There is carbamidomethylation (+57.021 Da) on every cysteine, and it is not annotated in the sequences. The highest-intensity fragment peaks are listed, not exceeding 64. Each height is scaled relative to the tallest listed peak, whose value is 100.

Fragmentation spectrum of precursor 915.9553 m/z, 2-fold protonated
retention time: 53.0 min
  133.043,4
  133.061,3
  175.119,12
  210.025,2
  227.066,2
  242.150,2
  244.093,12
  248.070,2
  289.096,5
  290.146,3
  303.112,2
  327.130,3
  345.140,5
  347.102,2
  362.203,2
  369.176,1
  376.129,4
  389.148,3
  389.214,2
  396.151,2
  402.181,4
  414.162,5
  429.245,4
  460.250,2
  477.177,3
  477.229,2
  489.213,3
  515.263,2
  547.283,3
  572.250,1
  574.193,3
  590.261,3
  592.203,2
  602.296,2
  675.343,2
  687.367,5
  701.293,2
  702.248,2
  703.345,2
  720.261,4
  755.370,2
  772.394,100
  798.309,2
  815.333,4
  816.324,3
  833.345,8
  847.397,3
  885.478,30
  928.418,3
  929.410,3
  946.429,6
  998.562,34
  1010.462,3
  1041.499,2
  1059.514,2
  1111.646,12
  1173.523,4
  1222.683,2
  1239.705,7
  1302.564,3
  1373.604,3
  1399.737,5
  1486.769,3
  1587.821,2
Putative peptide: DQTSCQIIIPQSAVDR
Est. probability: 0.99
PTMs: only the fixed ones
Elemental formula: C75H127N23O28S
Intensity explained: 86%
Backbone bonds with an ion: 14 of 15
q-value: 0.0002
Source protein: Rab GDP dissociation inhibitor (PLOB_00019207, A0ABN8RGQ6)
Location: 317-332
Neutral mass: 1829.896 Da
Order not shown by the fragments: D1-Q2
Annotated peaks: 133.043 [imm(C(cam))], 175.119 [y1], 227.066 [b2-NH3], 242.150 [int QI], 244.093 [b2], 248.070 [int SC], 289.096 [int CQ], 290.146 [y2], 327.130 [b3-H2O], 345.140 [b3], 376.129 [int SCQ], 389.214 [y3], 402.181 [int CQI], 414.162 [b4-H2O], 460.250 [y4], 477.177 [int QTSC], 489.213 [int SCQI], 515.263 [int CQII], 547.283 [y5], 574.193 [b5-H2O], 592.203 [b5], 675.343 [y6], 702.248 [b6-H2O], 720.261 [b6], 755.370 [y7-NH3], 772.394 [y7], 815.333 [b7-H2O], 816.324 [b7-NH3], 833.345 [b7], 885.478 [y8], 928.418 [b8-H2O], 929.410 [b8-NH3], 946.429 [b8], 998.562 [y9], 1041.499 [b9-H2O], 1059.514 [b9], 1111.646 [y10], 1222.683 [y11-NH3], 1239.705 [y11], 1399.737 [y12], 1486.769 [y13], 1587.821 [y14]

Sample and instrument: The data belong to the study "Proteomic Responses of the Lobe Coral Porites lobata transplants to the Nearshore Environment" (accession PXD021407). Taxonomy: Porites lobata. Coral host S9 fraction in 6 M urea, centrifuged to remove zooxanthellae; reduced, alkylated, trypsin-digested; nanoLC C18 (5-35% acetonitrile, 90 min) on Q Exactive, top-20 DDA, triplicate injections, QC every 5th injection. Conditions of this sample: material: coral fragment; extract: host S9 post-mitochondrial protein fraction, tryptic digest. The digestion used trypsin. Spectra were acquired by HCD fragmentation; the instrument was Q Exactive.